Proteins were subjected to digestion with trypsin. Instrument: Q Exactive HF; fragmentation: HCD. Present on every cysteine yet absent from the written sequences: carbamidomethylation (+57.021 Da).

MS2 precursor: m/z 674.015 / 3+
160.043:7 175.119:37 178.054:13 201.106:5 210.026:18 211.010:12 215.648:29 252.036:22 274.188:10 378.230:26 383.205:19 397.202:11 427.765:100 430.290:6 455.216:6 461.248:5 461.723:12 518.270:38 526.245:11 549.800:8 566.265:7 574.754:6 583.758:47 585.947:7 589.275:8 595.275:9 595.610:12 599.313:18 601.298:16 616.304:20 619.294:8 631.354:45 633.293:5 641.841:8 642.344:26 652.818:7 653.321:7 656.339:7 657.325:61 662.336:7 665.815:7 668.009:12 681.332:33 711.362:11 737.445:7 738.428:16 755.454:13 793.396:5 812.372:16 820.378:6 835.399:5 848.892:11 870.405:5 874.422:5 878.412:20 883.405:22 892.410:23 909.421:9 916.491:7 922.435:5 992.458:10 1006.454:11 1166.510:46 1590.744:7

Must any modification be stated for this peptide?
No reportable modification.

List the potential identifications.
LVRDDGHEEDVPIDRVR [0.99]

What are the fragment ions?
175.119 → y1
274.188 → y2
430.290 → y3
215.648 → y3++
755.454 → y6
378.230 → y6++
427.765 → y7++
549.800 → y9++
711.362 → y12++
599.313 → b5
656.339 → b6
793.396 → b7
397.202 → b7++
922.435 → b8
461.723 → b8++
526.245 → b9++
1166.510 → b10
583.758 → b10++
633.293 → b11++
1590.744 → b14
737.445 → y6-H2O
738.428 → y6-NH3
574.754 → b10-H2O++
668.009 → precursor-H2O+++